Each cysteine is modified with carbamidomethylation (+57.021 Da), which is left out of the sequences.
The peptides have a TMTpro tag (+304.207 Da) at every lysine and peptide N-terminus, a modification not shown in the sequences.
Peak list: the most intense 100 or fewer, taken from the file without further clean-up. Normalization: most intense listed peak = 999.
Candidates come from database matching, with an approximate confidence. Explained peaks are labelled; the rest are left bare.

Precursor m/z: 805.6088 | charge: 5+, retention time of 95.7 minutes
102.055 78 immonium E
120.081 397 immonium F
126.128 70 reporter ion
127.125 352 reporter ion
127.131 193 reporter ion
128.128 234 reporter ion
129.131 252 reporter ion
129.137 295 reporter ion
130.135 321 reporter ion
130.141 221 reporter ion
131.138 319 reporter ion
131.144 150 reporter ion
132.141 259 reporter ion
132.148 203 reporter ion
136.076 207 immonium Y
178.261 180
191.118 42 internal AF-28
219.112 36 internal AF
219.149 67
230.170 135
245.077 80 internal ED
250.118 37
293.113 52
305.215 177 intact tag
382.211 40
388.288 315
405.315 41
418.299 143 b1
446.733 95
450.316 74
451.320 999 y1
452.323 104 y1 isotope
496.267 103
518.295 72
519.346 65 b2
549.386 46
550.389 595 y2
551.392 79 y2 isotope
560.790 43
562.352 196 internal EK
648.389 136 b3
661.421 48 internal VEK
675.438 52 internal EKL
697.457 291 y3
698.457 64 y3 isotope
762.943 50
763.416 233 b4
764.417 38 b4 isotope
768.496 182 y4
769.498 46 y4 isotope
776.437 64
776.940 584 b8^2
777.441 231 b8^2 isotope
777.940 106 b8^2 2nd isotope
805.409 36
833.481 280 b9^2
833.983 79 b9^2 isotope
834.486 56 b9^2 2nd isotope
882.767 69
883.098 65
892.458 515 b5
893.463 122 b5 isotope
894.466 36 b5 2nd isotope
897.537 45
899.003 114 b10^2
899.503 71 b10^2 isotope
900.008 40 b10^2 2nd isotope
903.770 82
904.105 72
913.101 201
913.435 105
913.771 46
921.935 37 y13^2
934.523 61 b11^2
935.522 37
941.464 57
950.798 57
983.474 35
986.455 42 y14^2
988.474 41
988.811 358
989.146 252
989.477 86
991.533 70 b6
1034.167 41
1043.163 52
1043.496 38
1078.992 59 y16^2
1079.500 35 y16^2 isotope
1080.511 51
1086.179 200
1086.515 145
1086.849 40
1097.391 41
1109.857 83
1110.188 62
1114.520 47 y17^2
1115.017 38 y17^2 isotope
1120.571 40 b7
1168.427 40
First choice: LTEDEVEKLMAGQEDSNGCINYEAFVK with a sodium ion in place of a proton (+21.982 Da) (unlocalised) - 90%

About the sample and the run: organism=Mus musculus. The digesting enzyme was trypsin. The fragmentation method was HCD, and the measurements were made on Orbitrap Fusion Lumos.